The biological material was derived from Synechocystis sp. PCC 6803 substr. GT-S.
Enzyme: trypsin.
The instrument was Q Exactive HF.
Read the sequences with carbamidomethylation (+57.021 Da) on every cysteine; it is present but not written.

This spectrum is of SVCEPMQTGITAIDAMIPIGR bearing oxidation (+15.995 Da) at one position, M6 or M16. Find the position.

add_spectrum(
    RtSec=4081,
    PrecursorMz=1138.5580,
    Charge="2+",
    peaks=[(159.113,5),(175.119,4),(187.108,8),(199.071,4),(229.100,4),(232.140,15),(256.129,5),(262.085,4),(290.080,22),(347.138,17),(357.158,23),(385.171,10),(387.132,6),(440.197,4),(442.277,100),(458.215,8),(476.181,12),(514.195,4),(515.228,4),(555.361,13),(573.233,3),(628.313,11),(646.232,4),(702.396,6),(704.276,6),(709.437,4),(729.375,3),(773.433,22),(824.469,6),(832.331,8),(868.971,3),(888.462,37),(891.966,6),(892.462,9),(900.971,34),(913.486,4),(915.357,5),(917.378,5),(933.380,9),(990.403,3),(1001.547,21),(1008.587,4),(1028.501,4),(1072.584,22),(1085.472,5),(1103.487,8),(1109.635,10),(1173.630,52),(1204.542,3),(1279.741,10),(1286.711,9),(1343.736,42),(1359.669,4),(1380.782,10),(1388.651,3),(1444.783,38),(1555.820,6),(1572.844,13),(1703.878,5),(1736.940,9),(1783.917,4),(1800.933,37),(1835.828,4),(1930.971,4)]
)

The evidence from y11 at 1173.630, y13 at 1343.736 and y14 at 1444.783 fits M16 and not M6. The answer is M16, corresponding to SVCEPMQTGITAIDAM(+15.99)IPIGR.

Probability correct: 99%
Fragment annotation: a2 159.113 | y1 175.119 | b2 187.108 | int PM 229.100 | y2 232.140 | int CE-CO 262.085 | int CE 290.080 | b3 347.138 | int PMQ 357.158 | int CEP 387.132 | y4 442.277 | b4 476.181 | int PMQTG 515.228 | y5 555.361 | b5 573.233 | int PMQTGI 628.313 | y6 702.396 | b6 704.276 | y7-CH4SO 709.437 | y7 773.433 | b7 832.331 | y17-CH4SO^2 868.971 | y8 888.462 | y17-H2O^2 891.966 | y17-NH3^2 892.462 | y17^2 900.971 | b8 933.380 | b9 990.403 | y9 1001.547 | y10-CH4SO 1008.587 | y10 1072.584 | b10-H2O 1085.472 | b10 1103.487 | y11-CH4SO 1109.635 | y11 1173.630 | b11 1204.542 | y13-CH4SO 1279.741 | y12 1286.711 | y13 1343.736 | y14-CH4SO 1380.782 | b13 1388.651 | y14 1444.783 | y15-NH3 1555.820 | y15 1572.844 | y16 1703.878 | y17-CH4SO 1736.940 | y17-NH3 1783.917 | y17 1800.933